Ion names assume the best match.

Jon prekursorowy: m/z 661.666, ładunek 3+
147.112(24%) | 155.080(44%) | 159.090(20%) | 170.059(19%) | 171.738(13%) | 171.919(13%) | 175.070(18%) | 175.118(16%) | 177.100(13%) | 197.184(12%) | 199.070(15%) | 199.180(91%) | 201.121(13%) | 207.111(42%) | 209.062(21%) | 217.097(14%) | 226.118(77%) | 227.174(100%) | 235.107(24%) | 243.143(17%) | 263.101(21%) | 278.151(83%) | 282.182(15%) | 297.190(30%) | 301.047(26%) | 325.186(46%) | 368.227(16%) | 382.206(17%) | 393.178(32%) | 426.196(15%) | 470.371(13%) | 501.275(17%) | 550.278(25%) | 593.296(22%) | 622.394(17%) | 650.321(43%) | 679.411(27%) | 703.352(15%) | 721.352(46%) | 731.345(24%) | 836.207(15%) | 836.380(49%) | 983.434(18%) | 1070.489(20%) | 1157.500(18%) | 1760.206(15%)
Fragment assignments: 147.112 is y1 +K, 278.151 is y2 +M, 393.178 is y3 +D, 593.296 is y5 +TV, 650.321 is y6 +G, 721.352 is y7 +A, 836.380 is y8 +D, 983.434 is y9 +F, 1070.489 is y10 +S, 1157.500 is y11 +S, 227.174 is b2 +LL, 622.394 is b7, 679.411 is b8 +G, 703.352 is y7-H2O, 199.180 is a2, 155.080 is internal PG, 175.070 is internal SS, 201.121 is internal TV, 207.111 is internal FS-CO, 217.097 is internal FS-H2O, 226.118 is internal APG, 235.107 is internal FS, 263.101 is internal FD, 282.182 is internal LAP, 325.186 is internal PGAV, 382.206 is internal PGAVG
Call: LLAPGAVGFSSFDAGTVDMK
Estimated confidence: 0.99
Modified residues: none
Molecular formula: C89H139N21O28S
Monoisotopic mass: 1981.9819 Da
Matched intensity: 73%
Bonds covered: 13 of 19
From protein: Uncharacterized protein (NITMOv2_4428, A0A0K2GIL4)
Taxon: Nitrospira moscoviensis
Residues the ladder does not order: A3-V7, T16-V17

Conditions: The sample derives from Nitrospira moscoviensis. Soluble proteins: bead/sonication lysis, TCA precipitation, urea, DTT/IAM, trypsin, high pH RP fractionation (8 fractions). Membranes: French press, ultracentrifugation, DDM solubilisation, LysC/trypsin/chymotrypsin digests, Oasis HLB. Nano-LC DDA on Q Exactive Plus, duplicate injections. The sample: run type: fraction series; strain: M-1; genome: NZ_CP011801.1; material: cells; medium: NOB mineral salts medium with nitrite; setting: membrane bioreactor, steady state; extract: soluble protein fraction, high pH reversed-phase fractionated; fraction: high pH fraction 7. Enzyme used for proteolysis: trypsin.